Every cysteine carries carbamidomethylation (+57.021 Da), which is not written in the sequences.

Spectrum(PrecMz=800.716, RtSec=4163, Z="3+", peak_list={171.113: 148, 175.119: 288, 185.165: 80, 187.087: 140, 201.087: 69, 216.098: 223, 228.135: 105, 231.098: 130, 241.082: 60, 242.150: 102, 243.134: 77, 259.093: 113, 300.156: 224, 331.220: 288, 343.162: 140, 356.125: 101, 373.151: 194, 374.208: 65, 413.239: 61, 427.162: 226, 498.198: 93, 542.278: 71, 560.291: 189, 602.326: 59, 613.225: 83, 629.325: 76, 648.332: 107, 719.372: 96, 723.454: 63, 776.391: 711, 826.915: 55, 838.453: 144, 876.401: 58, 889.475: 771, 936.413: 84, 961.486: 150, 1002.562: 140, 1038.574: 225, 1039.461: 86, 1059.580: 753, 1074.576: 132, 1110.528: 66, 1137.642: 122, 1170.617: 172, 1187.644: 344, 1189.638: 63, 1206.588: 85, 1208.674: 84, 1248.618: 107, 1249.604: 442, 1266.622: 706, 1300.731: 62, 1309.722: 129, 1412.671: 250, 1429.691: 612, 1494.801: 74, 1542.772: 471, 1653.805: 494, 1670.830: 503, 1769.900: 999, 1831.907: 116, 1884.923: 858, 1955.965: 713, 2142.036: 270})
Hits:
1. EEWADVQIYPLYFADNDRR, very strong
Modified residues: none; Calculated mass: 2399.1182 Da; Bonds covered: 11 of 18; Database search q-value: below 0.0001; Measured neutral mass: 2399.126 Da
Ion assignments: 175.119 = y1, 331.220 = y2, 560.291 = y4, 1266.622 = y10, 1429.691 = y11, 1542.772 = y12, 1670.830 = y13, 1769.900 = y14, 1884.923 = y15, 1955.965 = y16, 2142.036 = y17, 259.093 = b2, 542.278 = y4-H2O, 876.401 = y7-NH3, 1039.461 = y8-NH3, 1248.618 = y10-H2O, 1249.604 = y10-NH3, 1412.671 = y11-NH3, 1653.805 = y13-NH3, 826.915 = y13-H2O++, 241.082 = b2-H2O, 427.162 = b3-H2O, 498.198 = b4-H2O, 613.225 = b5-H2O, 231.098 = a2, 228.135 = internal VQ, 242.150 = internal QI, 343.162 = internal DVQ, 373.151 = internal WAD, 374.208 = internal IYP
Another precursor seems to contribute: VAELQGILGASATVDR [z=2] - 171.113 = b2, 300.156 = b3, 413.239 = b4, 648.332 = y6, 719.372 = y7, 776.391 = y8, 889.475 = y9, 1002.562 = y10, 1059.580 = y11, 1187.644 = y12, 1300.731 = y13

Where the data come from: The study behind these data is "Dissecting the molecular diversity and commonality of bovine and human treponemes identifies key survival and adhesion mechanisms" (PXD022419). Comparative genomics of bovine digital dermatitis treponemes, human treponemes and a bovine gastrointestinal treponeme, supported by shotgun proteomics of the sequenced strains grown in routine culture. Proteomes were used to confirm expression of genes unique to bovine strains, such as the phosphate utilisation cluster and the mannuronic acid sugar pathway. Recorded for this sample: organism: Treponema phagedenis; material: cell pellet. Enzyme: trypsin. Instrument | Q Exactive.